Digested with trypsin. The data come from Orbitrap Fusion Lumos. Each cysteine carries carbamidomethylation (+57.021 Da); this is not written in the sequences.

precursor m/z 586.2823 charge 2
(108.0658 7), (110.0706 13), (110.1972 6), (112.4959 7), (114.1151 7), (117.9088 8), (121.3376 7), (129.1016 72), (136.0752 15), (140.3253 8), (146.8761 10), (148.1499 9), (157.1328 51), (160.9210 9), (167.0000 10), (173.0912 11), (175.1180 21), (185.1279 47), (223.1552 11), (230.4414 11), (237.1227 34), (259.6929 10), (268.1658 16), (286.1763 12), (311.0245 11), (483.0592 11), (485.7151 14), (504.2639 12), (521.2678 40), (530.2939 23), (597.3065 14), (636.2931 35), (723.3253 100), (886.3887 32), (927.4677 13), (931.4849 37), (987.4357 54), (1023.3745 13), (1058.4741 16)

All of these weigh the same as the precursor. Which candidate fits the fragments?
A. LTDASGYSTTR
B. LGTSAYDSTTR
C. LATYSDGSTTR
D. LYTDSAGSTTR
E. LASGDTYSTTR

Option: C; peptide: LATYSDGSTTR.

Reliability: 0.99
Fragment assignments: 136.0752: imm(Y), 157.1328: a2, 173.0912: int AT, 175.1180: y1, 185.1279: b2, 268.1658: b3-H2O, 286.1763: b3, 521.2678: y5, 636.2931: y6, 723.3253: y7, 886.3887: y8, 987.4357: y9, 1058.4741: y10